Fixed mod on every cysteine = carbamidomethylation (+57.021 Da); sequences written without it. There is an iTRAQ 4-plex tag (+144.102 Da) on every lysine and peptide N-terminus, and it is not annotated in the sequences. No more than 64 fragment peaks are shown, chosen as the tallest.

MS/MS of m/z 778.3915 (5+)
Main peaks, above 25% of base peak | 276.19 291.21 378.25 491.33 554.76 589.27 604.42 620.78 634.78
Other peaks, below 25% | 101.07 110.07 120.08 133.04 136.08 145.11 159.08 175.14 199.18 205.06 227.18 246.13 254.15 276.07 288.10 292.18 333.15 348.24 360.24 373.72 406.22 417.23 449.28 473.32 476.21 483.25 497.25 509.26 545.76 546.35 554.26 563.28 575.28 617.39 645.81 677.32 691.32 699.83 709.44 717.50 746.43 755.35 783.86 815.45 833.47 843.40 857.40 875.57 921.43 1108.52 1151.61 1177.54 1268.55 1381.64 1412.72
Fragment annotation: 378.25 (y2) | 491.33 (y3) | 554.76 (b7++) | 291.21 (y1) | 604.42 (y4) | 634.78 (b8++) | 1108.52 (b7) | 755.35 (b10++) | 717.50 (y5) | 783.86 (b11++) | 746.43 (b4) | 110.07 (imm(H)) | 691.32 (b9++) | 145.11 (whole tag) | 373.72 (b4++) | 120.08 (imm(F)) | 133.04 (imm(C(cam))) | 199.18 (internal-LL-CO) | 205.06 (internal-GM(+15.99)) | 921.43 (b13++) | 417.23 (b5++) | 497.25 (b6++) | 333.15 (internal-QGF) | 546.35 (b2) | 617.39 (b3) | 1268.55 (b8) | 833.47 (b5) | 857.40 (b12++) | 101.07 (imm(Q)) | 875.57 (y7) | 545.76 (b7-H2O++) | 159.08 (internal-GT) | 815.45 (b5-H2O) | 276.07 (internal-CD) | 360.24 (y2-H2O) | 227.18 (internal-LL) | 1381.64 (b9) | 473.32 (y3-H2O)
Best match: KEAESCDCLQGFQLTHSLGGGTGSGM(+15.99)GTLLISK (99%)
Formula: C155[13C]9H271N44[15N]3O55S3
Error: -0.5 ppm
Bond coverage: 18 of 32
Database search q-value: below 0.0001
Observed mass: 3886.921 Da
Residues whose order the peaks leave open: K1-E2, L14-M26, G27-T28

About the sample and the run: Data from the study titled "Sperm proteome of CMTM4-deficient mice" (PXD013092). The sample originates from Mus musculus. Recorded for this sample: material: sperm; itraq mix: Cmtm4 knockout and wild type. The peptides result from digestion with trypsin. MS instrument: Q Exactive.